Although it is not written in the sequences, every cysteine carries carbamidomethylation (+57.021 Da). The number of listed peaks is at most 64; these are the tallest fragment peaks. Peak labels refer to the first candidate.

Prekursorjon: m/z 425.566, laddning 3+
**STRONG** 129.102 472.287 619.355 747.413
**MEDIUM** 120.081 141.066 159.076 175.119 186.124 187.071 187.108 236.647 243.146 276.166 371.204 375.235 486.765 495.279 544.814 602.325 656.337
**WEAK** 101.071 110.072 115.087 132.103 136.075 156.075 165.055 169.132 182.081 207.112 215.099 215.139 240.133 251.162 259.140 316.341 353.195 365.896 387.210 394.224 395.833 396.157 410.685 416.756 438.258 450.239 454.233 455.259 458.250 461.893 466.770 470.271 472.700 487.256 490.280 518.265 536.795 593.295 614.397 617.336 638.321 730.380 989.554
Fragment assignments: 101.07 = imm(Q) | 120.08 = imm(F) | 159.08 = a2 | 175.12 = y1 | 186.12 = internal-GK | 187.07 = b2 | 236.65 = y4^2 | 243.15 = internal-GGK | 259.14 = y2-NH3 | 276.17 = y2 | 371.20 = internal-GGKQ | 375.24 = y3 | 438.26 = y7^2 | 455.26 = y4-NH3 | 466.77 = y8^2 | 472.29 = y4 | 486.77 = y9-NH3^2 | 495.28 = y9^2 | 544.81 = y10^2 | 602.33 = y11^2 | 619.36 = y5 | 638.32 = b7-H2O | 656.34 = b7 | 747.41 = y6 | 989.55 = y9
Assignment: ADVGGKQFPVTR - 99%
Chemical formula: C56H91N17O17; Protein's organism: Homo sapiens; Neutral mass: 1273.676 Da; Order taken from the database: none

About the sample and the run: Sample from Homo sapiens. Peptide fragmentation: HCD.